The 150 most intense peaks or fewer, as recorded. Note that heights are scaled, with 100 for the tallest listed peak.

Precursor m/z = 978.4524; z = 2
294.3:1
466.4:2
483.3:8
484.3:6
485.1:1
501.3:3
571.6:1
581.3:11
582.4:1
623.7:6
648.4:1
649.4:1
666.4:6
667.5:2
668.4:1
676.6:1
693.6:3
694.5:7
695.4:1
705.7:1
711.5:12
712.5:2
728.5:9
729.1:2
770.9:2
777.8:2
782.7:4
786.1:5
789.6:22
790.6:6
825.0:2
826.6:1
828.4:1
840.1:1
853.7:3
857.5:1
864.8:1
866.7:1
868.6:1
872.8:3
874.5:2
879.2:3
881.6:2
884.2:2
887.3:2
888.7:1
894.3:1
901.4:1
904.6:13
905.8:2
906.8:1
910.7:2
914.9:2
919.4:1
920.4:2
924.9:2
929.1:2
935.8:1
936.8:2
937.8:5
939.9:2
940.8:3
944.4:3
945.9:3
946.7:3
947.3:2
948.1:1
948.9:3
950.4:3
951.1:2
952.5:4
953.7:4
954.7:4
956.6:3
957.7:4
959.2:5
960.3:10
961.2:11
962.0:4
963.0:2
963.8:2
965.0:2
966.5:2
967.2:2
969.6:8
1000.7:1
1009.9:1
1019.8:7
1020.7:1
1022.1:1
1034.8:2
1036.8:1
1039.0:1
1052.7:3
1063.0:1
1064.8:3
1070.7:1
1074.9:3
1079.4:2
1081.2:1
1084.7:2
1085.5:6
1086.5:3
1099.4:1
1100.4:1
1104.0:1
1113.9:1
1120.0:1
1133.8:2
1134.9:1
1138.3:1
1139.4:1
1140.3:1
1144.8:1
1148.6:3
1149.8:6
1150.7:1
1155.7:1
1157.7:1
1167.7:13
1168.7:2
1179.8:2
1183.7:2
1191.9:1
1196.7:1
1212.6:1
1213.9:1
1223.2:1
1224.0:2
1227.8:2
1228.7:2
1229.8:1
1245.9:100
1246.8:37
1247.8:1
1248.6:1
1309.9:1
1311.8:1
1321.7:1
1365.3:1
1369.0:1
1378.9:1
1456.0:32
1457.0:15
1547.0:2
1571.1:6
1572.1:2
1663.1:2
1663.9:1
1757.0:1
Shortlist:
#1 QAGEDPLPEDDPNNAVFK (confidence 0.99)
Modifications: none
Chemical formula: C84H126N22O32
Theoretical neutral mass: 1954.8908 Da
Share of listed intensity explained: 58%
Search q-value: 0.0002
Residues the ladder does not order: Q1-A2, G3-E4, P6-L7, P8-E9, P12-V16, F17-K18
Labelled peaks: b5-18 (483.3), b5 (501.3), b6-17 (581.3), b6-17 iso1 (582.4), y11^2+ (623.7), b7-18 (693.6), b7-17 (694.5), b7-17 iso1 (695.4), b7 (711.5), b7 iso1 (712.5), y13^2+ (728.5), y14^2+ (786.1), y7 (789.6), y16^2+ (879.2), y8 (904.6), y8 iso1 (905.8), b9 (937.8), y9 (1019.8), y9 iso1 (1020.7), b10-18 (1034.8), b10 (1052.7), b11-18 (1149.8), b11 (1167.7), b11 iso1 (1168.7), y11-18 (1227.8), y11 (1245.9), y11 iso1 (1246.8), y13 (1456.0), y13 iso1 (1457.0), b15-17 (1547.0), y14 (1571.1), y14 iso1 (1572.1), b16 (1663.1)

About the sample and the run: Sampled organism(s): Selaginella moellendorffii. Conditions of this sample: run type: fraction series; material: green tissue; extract: native protein extract, size exclusion chromatography; fraction: SEC fraction 04. The digestion used trypsin. Spectra were acquired on Orbitrap Fusion Lumos. Expect fragment mass errors of up to 0.5 m/z.